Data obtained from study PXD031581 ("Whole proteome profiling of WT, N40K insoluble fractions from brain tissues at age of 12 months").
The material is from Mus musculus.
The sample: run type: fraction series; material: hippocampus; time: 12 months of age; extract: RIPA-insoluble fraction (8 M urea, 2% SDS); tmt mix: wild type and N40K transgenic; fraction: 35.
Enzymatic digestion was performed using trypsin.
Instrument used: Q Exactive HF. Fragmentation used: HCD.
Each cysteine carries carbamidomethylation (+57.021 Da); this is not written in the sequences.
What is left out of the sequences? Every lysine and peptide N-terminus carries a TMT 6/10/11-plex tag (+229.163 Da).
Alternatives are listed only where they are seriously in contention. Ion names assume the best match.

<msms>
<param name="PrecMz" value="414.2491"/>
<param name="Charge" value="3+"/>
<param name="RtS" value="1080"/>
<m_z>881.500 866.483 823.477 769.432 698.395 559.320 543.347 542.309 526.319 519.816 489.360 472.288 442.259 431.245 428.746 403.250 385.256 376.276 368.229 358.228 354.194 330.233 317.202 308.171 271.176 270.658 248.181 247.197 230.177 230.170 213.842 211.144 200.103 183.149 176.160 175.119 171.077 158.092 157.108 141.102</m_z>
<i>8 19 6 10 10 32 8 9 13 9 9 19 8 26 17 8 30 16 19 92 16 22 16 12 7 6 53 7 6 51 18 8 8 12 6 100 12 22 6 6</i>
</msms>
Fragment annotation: y_1-H2O (157.108), y_1-NH3 (158.092), y_1 (175.119), internal PL-CO (183.149), internal PL (211.144), whole tag (230.170), y_2-NH3 (271.176), a_1 (330.233), b_1 (358.228), y_3-NH3 (368.229), y_3 (385.256), b_6++ (428.746), y_8++ (442.259), y_4 (472.288), b_3 (526.319), y_5 (559.320), y_6-NH3 (698.395), y_7-NH3 (769.432), y_8-NH3 (866.483)
ID: QPARSSPLR
Chance of being right: 99%
Modified residues: only the fixed ones | Molecular formula: C50[13C]4H94N17[15N]O15 | Monoisotopic mass: 1239.7251 Da | Bonds covered: 6 of 8 | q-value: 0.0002 | Organism: Mus musculus | Stretches of unproven order: P2-A3, P7-L8